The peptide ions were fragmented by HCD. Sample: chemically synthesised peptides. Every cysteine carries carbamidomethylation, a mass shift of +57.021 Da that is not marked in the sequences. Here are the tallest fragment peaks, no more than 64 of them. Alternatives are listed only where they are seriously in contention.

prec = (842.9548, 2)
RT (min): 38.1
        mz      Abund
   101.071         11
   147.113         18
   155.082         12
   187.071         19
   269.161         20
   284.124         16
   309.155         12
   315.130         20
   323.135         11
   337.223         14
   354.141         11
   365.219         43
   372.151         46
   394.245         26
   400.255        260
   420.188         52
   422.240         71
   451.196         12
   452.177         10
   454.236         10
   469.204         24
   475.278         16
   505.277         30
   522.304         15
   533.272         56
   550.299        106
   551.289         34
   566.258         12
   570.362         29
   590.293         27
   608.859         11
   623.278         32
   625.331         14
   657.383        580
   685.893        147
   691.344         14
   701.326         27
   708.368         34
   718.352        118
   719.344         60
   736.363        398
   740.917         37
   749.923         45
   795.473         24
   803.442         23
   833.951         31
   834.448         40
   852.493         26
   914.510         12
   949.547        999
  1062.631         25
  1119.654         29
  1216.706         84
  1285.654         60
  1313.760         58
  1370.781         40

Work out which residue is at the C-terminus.
Lysine, K.

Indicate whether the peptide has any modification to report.
No.

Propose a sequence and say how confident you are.
GEQGPPGIPGPQGLPGVK - 0.99

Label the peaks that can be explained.
imm(Q) = 101.071; y1 = 147.113; int(GP) = 155.082; b2 = 187.071; int(GPPG) = 309.155; b3 = 315.130; b4-H2O = 354.141; int(PPGI) = 365.219; b4 = 372.151; y4 = 400.255; int(PGIPG) = 422.240; b5-H2O = 451.196; b5-NH3 = 452.177; b5 = 469.204; y10^2+ = 475.278; int(PGPQGL) = 550.299; b6 = 566.258; y6 = 570.362; y13^2+ = 608.859; b7 = 623.278; y14^2+ = 657.383; y15^2+ = 685.893; a8 = 708.368; b8-H2O = 718.352; b8 = 736.363; y16^2+ = 749.923; y8 = 795.473; precursor-H2O^2+ = 833.951; precursor-NH3^2+ = 834.448; y9 = 852.493; y10 = 949.547; y11 = 1062.631; y12 = 1119.654; y13 = 1216.706; b14 = 1285.654; y14 = 1313.760; y15 = 1370.781